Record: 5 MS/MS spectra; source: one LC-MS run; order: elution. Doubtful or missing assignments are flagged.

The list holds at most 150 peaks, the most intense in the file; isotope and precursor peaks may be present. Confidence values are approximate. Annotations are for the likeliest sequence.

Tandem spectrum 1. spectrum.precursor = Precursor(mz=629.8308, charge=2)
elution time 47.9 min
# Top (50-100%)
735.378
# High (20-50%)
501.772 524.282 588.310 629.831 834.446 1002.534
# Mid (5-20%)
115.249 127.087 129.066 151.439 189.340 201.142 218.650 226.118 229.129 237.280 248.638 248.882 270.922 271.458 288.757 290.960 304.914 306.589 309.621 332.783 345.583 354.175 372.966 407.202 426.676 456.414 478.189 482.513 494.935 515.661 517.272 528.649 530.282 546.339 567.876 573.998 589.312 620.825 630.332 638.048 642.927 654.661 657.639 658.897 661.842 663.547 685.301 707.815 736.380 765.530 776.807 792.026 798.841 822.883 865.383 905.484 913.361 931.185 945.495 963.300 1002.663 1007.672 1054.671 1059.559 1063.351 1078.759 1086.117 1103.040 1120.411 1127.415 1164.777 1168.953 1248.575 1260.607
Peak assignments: y5 = 517.272; y6 +A = 588.310; y7 +F = 735.378; y8 +V = 834.446; y9 +A = 905.484; y10 +P = 1002.534; y10(2+) = 501.772; y11 +G = 1059.559; y11(2+) = 530.282; b2 +AG = 129.066; b5 +AGP = 354.175; b7 +AV = 524.282; b6-H2O = 407.202; p-H2O(2+) = 620.825; p(2+) = 629.831; int. AGP = 226.118; y6 isotope = 589.312; p(2+) isotope = 630.332; y7 isotope = 736.380
Potential peptides:
  AGAGPAVFAGQNAK [99%]
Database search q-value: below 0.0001 | Protein: Plastid lipid-associated protein/fibrillin conserved domain-containing protein (CHLRE_07g325736v5, A0A2K3DJF7) | Stretches of unproven order: A1-G2, G10-K14

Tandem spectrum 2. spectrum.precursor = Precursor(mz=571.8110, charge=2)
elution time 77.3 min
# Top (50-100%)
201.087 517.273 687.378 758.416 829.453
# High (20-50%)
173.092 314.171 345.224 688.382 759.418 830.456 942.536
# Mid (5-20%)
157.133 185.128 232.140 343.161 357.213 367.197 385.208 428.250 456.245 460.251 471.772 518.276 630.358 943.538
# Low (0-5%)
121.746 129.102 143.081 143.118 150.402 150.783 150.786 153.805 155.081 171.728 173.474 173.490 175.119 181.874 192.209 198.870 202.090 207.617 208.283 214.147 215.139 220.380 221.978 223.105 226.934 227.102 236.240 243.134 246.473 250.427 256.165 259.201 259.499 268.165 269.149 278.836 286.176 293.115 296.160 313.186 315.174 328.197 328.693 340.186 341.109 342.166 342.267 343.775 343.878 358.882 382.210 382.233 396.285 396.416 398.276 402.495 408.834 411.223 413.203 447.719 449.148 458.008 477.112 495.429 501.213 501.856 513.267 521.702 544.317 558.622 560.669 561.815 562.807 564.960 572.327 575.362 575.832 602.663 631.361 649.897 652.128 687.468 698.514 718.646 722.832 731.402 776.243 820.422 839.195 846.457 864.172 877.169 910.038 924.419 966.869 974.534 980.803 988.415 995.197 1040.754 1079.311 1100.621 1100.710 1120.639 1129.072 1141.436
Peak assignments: y1 +R = 175.119; y2 +G = 232.140; y3 +L = 345.224; y4 +D = 460.251; y5 +G = 517.273; y6 +L = 630.358; y7 +G = 687.378; y8 +A = 758.416; y9 +A = 829.453; y10 +L = 942.536; y10(2+) = 471.772; b2 +AE = 201.087; b3 +L = 314.171; b4 +A = 385.208; b5 +A = 456.245; b6 +G = 513.267; y3-NH3 = 328.197; b3-H2O = 296.160; b4-H2O = 367.197; a2 = 173.092; a3 = 286.176; a4 = 357.213; a5 = 428.250; p-H2O(2+) = 562.807; int. AA = 143.081; int. LA-CO = 157.133; int. LA = 185.128; int. EL-CO = 215.139; int. EL = 243.134; int. LAA = 256.165; int. LAAG = 313.186; int. GLGD = 343.161; b2 isotope = 202.090; b3 isotope = 315.174; y5 isotope = 518.276; y6 isotope = 631.361; y7 isotope = 688.382; y8 isotope = 759.418; y9 isotope = 830.456; y10 isotope = 943.538
Potential peptides:
  AELAAGLGDLGR [99%]
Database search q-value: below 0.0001 | Stretches of unproven order: A1-E2

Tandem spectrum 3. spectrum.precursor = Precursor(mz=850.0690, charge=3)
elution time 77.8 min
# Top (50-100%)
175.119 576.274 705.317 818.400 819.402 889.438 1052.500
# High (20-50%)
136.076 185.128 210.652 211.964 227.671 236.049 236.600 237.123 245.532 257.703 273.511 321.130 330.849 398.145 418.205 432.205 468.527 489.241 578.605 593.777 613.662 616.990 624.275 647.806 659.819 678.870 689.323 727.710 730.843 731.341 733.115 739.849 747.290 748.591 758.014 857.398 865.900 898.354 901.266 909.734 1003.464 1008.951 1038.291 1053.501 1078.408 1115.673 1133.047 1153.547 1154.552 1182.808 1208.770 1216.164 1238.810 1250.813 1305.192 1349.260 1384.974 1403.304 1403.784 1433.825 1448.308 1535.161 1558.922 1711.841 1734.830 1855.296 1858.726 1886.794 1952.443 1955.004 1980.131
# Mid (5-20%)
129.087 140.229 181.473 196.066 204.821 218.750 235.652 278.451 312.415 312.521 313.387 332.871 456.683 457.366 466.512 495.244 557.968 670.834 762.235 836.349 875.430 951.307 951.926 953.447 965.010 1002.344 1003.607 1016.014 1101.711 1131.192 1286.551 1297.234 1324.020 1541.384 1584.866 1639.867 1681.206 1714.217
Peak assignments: y1 +R = 175.119; y3 +QD = 418.205; y4 +A = 489.241; y5 +S = 576.274; y6 +E = 705.317; y7 +L = 818.400; y8 +A = 889.438; y9 +Y = 1052.500; y10 +T = 1153.547; b13(2+) = 647.806; b17(2+) = 865.900; b14-H2O(2+) = 689.323; b15-H2O(2+) = 739.849; immonium Y = 136.076; y7 isotope = 819.402; y9 isotope = 1053.501; y10 isotope = 1154.552
Potential peptides:
  ENGSLVAHETGQATTYALESAQDR [90%]
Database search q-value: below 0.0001 | Protein: Elongation factor Tu, chloroplastic (CHLRE_07g335200v5, A8JCK3) | Stretches of unproven order: E1-A13, Q22-D23

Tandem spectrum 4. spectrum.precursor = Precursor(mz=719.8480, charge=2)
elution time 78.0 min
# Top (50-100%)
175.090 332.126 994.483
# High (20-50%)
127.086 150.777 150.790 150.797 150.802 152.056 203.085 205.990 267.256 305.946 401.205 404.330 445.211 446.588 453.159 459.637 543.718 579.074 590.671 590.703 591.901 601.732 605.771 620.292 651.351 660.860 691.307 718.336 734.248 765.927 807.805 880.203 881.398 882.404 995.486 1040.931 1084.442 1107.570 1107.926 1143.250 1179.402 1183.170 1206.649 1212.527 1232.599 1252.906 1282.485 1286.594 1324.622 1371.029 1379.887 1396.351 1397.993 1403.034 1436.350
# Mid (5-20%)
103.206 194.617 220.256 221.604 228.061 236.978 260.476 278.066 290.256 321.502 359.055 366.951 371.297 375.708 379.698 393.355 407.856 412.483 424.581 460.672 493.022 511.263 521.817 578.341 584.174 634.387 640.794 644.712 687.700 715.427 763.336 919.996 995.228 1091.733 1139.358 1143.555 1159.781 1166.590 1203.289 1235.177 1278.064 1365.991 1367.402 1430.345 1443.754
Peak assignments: y7 = 881.398; y8 +L = 994.483; y9 +I = 1107.570; b2 +AM = 203.085; b3 +E = 332.126; b4 +I = 445.211; a2 = 175.090; y7 isotope = 882.404; y8 isotope = 995.486
Potential peptides:
  AMEILYNNDDLK [90%]
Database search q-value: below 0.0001 | Protein: Carbamoyl phosphate synthase arginine-specific large chain, chloroplastic (CHLRE_08g358580v5, A0A2K3DGA4) | Stretches of unproven order: A1-M2, Y6-K12

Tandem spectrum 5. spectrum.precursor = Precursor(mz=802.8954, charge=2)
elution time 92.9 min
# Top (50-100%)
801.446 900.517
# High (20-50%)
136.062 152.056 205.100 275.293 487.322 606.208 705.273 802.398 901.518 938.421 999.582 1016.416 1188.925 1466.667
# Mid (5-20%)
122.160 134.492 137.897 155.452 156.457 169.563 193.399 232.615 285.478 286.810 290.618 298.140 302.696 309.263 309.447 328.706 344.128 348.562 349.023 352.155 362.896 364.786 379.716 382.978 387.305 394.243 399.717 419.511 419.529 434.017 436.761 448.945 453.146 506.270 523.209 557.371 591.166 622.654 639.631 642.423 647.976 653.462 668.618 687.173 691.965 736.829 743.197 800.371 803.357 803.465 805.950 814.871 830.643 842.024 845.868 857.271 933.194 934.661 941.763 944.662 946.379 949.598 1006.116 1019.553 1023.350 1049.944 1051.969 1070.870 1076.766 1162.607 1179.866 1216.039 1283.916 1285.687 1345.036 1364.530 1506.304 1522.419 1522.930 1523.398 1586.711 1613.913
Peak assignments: y5 = 487.322; y9 = 900.517; y10 +V = 999.582; b5 = 606.208; b6 +V = 705.273; b3-H2O = 344.128; a2 = 205.100; y9 isotope = 901.518
Potential peptides:
  MTEDEVVENAVAAVK [60%]

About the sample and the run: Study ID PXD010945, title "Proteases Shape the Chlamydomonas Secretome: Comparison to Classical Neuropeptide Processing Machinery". Origin (species): Chlamydomonas reinhardtii. Experimental condition: material: soluble secretome of mating gametes; extract: SDS-PAGE gel slice, tryptic digest. Enzyme used for proteolysis: trypsin. Spectra were acquired on Orbitrap Fusion.